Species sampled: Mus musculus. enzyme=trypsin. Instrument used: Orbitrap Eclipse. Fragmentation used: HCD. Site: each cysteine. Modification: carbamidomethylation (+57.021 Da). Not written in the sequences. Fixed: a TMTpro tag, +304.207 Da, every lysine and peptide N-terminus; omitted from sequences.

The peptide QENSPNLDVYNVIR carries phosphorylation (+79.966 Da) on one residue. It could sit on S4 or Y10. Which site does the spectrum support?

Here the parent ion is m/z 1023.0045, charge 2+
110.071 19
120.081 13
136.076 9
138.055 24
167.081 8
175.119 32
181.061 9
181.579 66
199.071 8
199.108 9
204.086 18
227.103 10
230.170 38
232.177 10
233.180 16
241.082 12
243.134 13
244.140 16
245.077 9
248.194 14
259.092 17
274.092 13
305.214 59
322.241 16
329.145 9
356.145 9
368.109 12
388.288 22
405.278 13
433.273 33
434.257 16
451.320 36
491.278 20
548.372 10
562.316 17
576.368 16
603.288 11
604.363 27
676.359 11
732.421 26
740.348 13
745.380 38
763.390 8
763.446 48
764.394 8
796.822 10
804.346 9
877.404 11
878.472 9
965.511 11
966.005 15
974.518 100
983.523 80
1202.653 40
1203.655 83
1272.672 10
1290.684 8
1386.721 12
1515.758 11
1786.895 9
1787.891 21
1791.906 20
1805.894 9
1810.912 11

Site: S4. Peptide: QENS[Phospho]PNLDVYNVIR. When tested against y6+ at 763.446, y7+ at 878.472 and y10+ at 1202.653, the placement at S4 holds and the placement at Y10 does not.

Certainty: 99%
What each peak is:
mz,ion
305.214,whole tag
763.446,y6+
1202.653,y10+
745.380,b4-H3PO4+
433.273,b1+
175.119,y1+
562.316,b2+
405.278,a1+
676.359,b3+
136.076,imm. Y
878.472,y7+